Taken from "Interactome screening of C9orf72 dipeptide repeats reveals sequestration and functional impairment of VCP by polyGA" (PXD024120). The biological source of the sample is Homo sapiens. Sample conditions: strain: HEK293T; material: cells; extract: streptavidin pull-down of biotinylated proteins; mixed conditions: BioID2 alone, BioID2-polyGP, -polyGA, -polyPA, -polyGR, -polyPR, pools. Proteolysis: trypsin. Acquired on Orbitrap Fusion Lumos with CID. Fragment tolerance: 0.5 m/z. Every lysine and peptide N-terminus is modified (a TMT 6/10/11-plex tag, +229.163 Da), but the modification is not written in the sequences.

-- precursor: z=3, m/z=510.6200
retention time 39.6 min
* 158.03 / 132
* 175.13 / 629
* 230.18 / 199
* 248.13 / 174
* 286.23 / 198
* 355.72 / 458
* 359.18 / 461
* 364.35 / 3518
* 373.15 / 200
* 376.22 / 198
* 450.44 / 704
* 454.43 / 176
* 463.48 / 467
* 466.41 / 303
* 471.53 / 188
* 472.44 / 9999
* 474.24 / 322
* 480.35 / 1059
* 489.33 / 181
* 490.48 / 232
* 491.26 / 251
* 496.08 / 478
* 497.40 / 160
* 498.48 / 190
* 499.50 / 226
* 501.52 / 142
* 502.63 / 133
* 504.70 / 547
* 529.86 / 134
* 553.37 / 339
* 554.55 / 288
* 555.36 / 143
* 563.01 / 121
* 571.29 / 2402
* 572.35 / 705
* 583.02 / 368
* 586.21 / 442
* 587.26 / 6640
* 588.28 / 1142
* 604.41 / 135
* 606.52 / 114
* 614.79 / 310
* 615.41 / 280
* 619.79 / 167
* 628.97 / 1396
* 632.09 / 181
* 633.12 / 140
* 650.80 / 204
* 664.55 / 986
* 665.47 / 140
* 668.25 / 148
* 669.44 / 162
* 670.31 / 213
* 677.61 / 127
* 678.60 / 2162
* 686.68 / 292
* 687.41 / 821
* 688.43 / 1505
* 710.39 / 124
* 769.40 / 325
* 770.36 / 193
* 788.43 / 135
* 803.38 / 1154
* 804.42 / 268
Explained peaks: y1 175.13, y4 474.24, y5 571.29, y6^2+ 364.35, y8^2+ 472.44, y10^2+ 586.21, b1 359.18, b3 587.26, b4 688.43, b5 803.38, b6^2+ 480.35, b9^2+ 628.97, b10^2+ 678.60, y5-18 553.37, b4-18 670.31, b3 M+1 588.28, b5 M+1 804.42
Peptide matches:
- ELDTDRPSLVR - 0.99
PTMs: only the fixed ones | Chemical formula: C62[13C]4H113N18[15N]O22 | Intensity explained: 73% | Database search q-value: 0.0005 | Residues the ladder does not order: L2-D3, S8-L9